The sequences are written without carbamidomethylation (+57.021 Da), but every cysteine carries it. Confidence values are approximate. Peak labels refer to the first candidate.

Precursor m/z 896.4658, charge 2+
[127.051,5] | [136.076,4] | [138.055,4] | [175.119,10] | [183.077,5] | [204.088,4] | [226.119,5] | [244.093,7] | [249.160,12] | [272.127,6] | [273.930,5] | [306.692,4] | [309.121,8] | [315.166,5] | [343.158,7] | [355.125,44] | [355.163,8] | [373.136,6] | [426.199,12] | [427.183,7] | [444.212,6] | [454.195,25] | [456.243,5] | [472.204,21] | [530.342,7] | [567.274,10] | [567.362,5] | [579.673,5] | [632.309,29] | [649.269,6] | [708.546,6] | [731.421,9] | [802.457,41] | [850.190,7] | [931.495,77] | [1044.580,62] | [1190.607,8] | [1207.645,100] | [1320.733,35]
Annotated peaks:
* 175.12 = y1 +R
* 530.34 = y5
* 731.42 = y7 +NS
* 802.46 = y8 +A
* 931.50 = y9 +E
* 1044.58 = y10 +I
* 1207.65 = y11 +Y
* 1320.73 = y12 +I
* 373.14 = b4
* 472.20 = b5 +V
* 1190.61 = y11-NH3
* 183.08 = b2-H2O
* 355.13 = b4-H2O
* 454.20 = b5-H2O
* 567.27 = b6-H2O
* 444.21 = a5
* 244.09 = internal AGD
* 272.13 = internal GDV
* 315.17 = internal SGAV
* 136.08 = imm. Y
Ranking: {"EAGDVIYIEANSGAVKR": "confident"}
PTMs: none
Formula: C77H126N22O27
Calculated monoisotopic mass: 1790.9163 Da
Matched intensity: 77%
Protein: RuvB-like 1 (RUVBL1, Q9Y265)
Protein positions: 186-202
Species: Homo sapiens
Neutral mass: 1790.917 Da

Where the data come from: The sample was taken from Homo sapiens. Fragmentation mode: HCD.